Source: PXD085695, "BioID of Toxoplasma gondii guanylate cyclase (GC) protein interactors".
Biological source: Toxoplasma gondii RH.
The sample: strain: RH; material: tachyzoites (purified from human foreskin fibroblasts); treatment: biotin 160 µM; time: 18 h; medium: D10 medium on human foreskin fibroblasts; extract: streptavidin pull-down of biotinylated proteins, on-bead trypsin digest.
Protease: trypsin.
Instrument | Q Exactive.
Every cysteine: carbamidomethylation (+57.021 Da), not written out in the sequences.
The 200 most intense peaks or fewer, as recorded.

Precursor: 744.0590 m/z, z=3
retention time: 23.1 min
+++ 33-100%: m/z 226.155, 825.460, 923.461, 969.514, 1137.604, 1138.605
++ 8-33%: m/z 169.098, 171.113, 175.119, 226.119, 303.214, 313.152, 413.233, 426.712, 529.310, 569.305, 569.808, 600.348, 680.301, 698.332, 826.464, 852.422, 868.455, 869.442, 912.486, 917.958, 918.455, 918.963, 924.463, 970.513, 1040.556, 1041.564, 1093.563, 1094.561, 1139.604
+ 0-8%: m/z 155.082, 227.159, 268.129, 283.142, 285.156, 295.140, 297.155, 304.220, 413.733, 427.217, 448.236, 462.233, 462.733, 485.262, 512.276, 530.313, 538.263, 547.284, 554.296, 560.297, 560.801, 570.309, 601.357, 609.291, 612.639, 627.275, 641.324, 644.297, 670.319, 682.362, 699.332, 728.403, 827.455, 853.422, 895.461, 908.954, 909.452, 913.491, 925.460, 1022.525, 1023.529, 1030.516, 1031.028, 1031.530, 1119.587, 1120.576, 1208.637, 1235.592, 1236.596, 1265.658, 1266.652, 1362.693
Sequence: AVPKPSGSSGPGAPAGSPQAPEKR (prob. 99%)
Modified residues: none
Chemical formula: C95H156N30O32
Error: +2.2 ppm
Bonds covered: 16 of 23
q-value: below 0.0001
From protein: Acetyl-coA carboxylase (BN1205_071180, V4YZX5)
Residues the ladder does not order: A1-V2, P3-K4, S6-G10, P21-E22
Ion assignments: 155.082 = internal-GP | 169.098 = internal-AP | 171.113 = b2 | 175.119 = y1 | 226.119 = internal-PQ | 226.155 = internal-PK | 227.159 = internal-PK 13C | 283.142 = internal-GPGA | 295.140 = internal-SPQ-H2O | 297.155 = internal-PQA | 303.214 = y2 | 304.220 = y2 13C | 313.152 = internal-SPQ | 413.233 = y7^2+ | 413.733 = y7^2+ 13C | 448.236 = y8-NH3^2+ | 485.262 = y9^2+ | 512.276 = y4-NH3 | 529.310 = y4 | 530.313 = y4 13C | 538.263 = internal-PAGSPQ | 547.284 = b13^2+ | 554.296 = internal-PKPSGS | 560.297 = y11-H2O^2+ | 560.801 = y11-H2O^2+ 13C | 569.305 = y11^2+ | 569.808 = y11^2+ 13C | 570.309 = y11^2+ 13C2 | 600.348 = y5 | 601.357 = y5 13C | 728.403 = y6 | 825.460 = y7 | 826.464 = y7 13C | 868.455 = b10 | 869.442 = y19^2+ | 895.461 = y8-NH3 | 908.954 = y20-H2O^2+ | 909.452 = y20-H2O^2+ 13C | 912.486 = y8 | 913.491 = y8 13C | 917.958 = y20^2+ | 918.455 = y20^2+ 13C | 918.963 = y20^2+ 13C2 | 969.514 = y9 | 970.513 = y9 13C | 1022.525 = b12 | 1023.529 = b12 13C | 1030.516 = y22^2+ | 1040.556 = y10 | 1041.564 = y10 13C | 1093.563 = b13 | 1094.561 = b13 13C | 1119.587 = y11-H2O | 1120.576 = y11-NH3 | 1137.604 = y11 | 1138.605 = y11 13C | 1139.604 = y11 13C2 | 1208.637 = y12 | 1265.658 = y13 | 1266.652 = y13 13C